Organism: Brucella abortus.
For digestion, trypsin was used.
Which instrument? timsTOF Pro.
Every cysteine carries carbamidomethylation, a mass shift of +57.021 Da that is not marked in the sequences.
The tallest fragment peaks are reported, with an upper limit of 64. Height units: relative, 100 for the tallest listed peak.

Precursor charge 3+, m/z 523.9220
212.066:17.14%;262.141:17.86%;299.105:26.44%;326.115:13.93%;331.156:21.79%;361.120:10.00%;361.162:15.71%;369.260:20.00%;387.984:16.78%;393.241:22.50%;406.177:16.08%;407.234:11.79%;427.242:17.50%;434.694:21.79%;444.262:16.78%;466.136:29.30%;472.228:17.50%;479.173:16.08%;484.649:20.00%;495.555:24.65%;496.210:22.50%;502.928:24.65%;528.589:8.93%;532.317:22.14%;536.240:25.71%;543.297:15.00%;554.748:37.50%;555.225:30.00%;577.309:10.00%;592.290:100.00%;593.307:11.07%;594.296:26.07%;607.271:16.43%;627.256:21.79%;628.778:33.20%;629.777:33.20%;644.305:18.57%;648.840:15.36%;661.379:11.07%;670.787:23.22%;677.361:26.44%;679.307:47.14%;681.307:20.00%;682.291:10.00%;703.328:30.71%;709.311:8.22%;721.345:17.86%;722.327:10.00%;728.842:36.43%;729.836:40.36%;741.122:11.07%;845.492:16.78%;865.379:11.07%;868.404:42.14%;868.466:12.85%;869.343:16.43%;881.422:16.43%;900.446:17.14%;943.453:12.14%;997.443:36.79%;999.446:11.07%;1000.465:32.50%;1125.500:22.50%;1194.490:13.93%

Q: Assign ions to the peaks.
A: 262.141 -> y2 +DK; 592.290 -> y5 +DSK; 721.345 -> y6 +E; 868.404 -> y7 +F; 997.443 -> y8 +E; 1125.500 -> y9 +Q; 628.778 -> y10++ +M; 679.307 -> y11++ +T; 728.842 -> y12++ +V; 703.328 -> y6-H2O; 554.748 -> y9-NH3++; 670.787 -> y11-NH3++; 427.242 -> b4-H2O

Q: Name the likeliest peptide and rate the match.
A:
1. LVTMQEFEDSKDK (prob. 0.99)

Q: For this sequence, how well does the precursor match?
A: By calculation the m/z is 523.9204, which means an error of +3.1 ppm.

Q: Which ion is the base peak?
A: The peak at m/z 592.290 is the ion y5, which here means the last 5 residues (DSKDK), charge 1+.

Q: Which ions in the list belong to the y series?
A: y2, y5, y6, y7, y8, y9, y10, y11 and y12.

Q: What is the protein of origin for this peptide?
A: ATP-dependent zinc metalloprotease FtsH (ftsH, Q57BI9), residues 384 to 396.